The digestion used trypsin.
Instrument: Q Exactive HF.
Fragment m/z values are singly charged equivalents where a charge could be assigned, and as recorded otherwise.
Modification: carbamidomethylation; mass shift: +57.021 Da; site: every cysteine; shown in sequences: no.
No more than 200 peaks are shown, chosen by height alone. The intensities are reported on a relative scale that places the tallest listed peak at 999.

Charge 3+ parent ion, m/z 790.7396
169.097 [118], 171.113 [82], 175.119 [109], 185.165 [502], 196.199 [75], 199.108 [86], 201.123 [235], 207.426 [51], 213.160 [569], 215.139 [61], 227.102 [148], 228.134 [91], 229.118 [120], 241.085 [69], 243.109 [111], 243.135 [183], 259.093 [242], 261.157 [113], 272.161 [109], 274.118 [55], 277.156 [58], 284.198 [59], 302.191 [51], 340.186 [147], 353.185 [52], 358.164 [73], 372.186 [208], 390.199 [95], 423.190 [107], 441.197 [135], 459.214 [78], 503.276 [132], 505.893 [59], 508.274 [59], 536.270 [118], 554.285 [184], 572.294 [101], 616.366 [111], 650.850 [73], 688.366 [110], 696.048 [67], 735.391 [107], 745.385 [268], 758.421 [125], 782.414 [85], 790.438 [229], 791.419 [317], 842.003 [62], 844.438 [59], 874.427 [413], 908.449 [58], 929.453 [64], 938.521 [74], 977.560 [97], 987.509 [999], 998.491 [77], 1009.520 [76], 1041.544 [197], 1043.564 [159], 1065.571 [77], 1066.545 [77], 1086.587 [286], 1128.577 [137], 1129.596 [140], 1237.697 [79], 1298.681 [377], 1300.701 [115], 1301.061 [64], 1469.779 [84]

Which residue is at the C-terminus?
Lysine, written K.

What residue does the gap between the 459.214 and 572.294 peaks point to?
The gap equals 113.080 and corresponds to leucine or isoleucine (L/I), which has a residue mass of 113.084.

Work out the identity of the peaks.
241.085 = b2-H2O; 243.135 = y4-H2O 2+; 259.093 = b2; 261.157 = y2; 358.164 = internal LED; 372.186 = y3-H2O; 390.199 = y3; 441.197 = b4-H2O; 459.214 = b4; 503.276 = y4; 554.285 = b5-H2O; 572.294 = b5; 745.385 = y6; 874.427 = y7; 929.453 = b8; 987.509 = y8; 1086.587 = y9

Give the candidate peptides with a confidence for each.
EEISLLEDLNQVIENQLENK, 0.99

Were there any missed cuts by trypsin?
The peptide contains none.

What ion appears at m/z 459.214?
Ion: b4. m/z: 459.214. Corresponds to the first 4 residues (EEIS), charge 1+.

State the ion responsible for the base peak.
m/z 987.509 corresponds to y8, i.e. the last 8 residues (IENQLENK), charge 1+.